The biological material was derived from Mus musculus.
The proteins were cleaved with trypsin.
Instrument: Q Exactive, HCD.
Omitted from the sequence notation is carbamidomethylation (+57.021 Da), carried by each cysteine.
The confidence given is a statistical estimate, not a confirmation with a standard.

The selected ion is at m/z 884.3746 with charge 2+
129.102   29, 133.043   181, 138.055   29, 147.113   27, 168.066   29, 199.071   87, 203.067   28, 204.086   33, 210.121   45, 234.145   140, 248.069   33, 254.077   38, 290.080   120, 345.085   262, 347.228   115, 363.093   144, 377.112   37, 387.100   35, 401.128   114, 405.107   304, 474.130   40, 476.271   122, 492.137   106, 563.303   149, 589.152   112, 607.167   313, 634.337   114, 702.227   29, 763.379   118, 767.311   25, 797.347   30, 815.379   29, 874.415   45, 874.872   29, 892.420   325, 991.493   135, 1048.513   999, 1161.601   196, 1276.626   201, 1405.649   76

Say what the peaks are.
y1 +K 147.113; y2 +S 234.145; y3 +L 347.228; y4 +E 476.271; y5 +S 563.303; y6 +A 634.337; y7 +E 763.379; y8 +E 892.420; y9 +V 991.493; y10 +G 1048.513; y11 +I 1161.601; y12 +D 1276.626; y13 +E 1405.649; b2 +DS 203.067; b3 +C 363.093; b4 +E 492.137; b5 +D 607.167; y1-H2O 129.102; y8-H2O 874.415; b3-H2O 345.085; b4-H2O 474.130; b5-H2O 589.152; b6-H2O 702.227; int. SC 248.069; int. CE 290.080; int. SCE 377.112; int. CED 405.107; imm(C(cam)) 133.043

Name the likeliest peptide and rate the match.
DSCEDIGVEEASELSK - 90%

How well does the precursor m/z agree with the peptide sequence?
Theoretical m/z = 884.3831, thus error = -9.6 ppm.

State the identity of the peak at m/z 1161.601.
What appears at m/z 1161.601 is y11, namely the last 11 residues (IGVEEASELSK), charge 1+.